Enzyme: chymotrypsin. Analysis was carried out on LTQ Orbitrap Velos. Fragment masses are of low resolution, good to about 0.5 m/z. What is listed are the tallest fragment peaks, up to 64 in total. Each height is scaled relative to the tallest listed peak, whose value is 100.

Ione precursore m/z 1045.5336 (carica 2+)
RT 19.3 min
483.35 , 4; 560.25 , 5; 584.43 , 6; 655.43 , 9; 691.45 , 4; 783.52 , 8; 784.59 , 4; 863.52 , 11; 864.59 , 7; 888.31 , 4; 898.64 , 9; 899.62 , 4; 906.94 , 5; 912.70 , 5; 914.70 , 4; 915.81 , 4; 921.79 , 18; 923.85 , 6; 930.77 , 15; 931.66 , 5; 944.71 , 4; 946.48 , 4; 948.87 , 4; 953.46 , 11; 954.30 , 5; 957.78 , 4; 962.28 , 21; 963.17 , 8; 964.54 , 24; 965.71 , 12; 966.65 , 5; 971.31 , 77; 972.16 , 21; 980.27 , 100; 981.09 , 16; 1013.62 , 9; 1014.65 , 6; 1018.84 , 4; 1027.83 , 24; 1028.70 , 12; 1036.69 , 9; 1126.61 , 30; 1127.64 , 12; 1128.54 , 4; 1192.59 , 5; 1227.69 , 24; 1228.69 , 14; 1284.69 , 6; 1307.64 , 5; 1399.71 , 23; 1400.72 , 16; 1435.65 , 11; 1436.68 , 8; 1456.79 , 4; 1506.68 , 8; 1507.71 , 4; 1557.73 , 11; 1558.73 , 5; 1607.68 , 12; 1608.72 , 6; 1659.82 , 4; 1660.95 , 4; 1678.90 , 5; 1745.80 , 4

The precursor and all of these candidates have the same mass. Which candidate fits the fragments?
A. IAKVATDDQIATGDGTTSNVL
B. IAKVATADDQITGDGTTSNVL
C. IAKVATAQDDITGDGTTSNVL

Option C. b and y ions with a match: 18 for A, 21 for B and 25 for C.

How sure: 99%
Peak assignments: b_5 = 483.35 | b_6 = 584.43 | b_7 = 655.43 | y_7 = 691.45 | b_8 = 783.52 | b_8 13C = 784.59 | y_9 = 863.52 | y_9 13C = 864.59 | b_9 = 898.64 | b_9 13C = 899.62 | b_19^2+ = 930.77 | y_10-H2O = 946.48 | y_19^2+ = 953.46 | y_10 = 964.54 | y_10 13C = 965.71 | b_20-H2O^2+ = 971.31 | b_20^2+ or y_20-H2O^2+ = 980.27 | b_10 = 1013.62 | b_10 13C = 1014.65 | prec-H2O^2+ = 1036.69 | b_11 = 1126.61 | b_11 13C = 1127.64 | y_12 = 1192.59 | b_12 = 1227.69 | b_12 13C = 1228.69 | b_13 = 1284.69 | y_13 = 1307.64 | b_14 = 1399.71 | b_14 13C = 1400.72 | y_14 = 1435.65 | y_14 13C = 1436.68 | b_15 = 1456.79 | y_15 = 1506.68 | y_15 13C = 1507.71 | b_16 = 1557.73 | b_16 13C = 1558.73 | y_16 = 1607.68 | y_16 13C = 1608.72 | y_17 = 1678.90 | b_18 = 1745.80